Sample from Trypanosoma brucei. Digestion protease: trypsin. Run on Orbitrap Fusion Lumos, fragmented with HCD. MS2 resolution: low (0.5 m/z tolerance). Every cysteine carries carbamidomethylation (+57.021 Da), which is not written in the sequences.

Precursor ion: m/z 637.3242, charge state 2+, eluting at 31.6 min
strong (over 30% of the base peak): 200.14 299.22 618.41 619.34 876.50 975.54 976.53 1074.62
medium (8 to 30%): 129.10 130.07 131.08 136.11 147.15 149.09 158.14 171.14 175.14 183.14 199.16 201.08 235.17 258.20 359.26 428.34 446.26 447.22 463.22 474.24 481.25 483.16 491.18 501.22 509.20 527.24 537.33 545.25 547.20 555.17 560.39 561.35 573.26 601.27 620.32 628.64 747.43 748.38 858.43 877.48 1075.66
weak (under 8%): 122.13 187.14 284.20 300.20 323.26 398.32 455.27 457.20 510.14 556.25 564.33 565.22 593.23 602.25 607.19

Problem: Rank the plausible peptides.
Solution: AQVVEEGSDALR - very high

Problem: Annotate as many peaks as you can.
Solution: y1-17 = 158.14, y1 = 175.14, b2-17 = 183.14, b2 = 200.14, b3 = 299.22, y3 = 359.26, b4 = 398.32, y4-17 = 457.20, y4 = 474.24, b5 = 527.24, y5 = 561.35, y6 = 618.41, p-18(2+) = 628.64, y7 = 747.43, y7 13C = 748.38, y8-18 = 858.43, y8 = 876.50, y8 13C = 877.48, y9 = 975.54, y9 13C = 976.53, y10 = 1074.62, y10 13C = 1075.66

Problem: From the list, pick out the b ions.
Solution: b2, b3, b4 and b5.

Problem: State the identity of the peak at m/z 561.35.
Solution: m/z 561.35 corresponds to y5, i.e. the last 5 residues (SDALR), charge 1+.

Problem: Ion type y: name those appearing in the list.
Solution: y1, y3, y4, y5, y6, y7, y8, y9 and y10.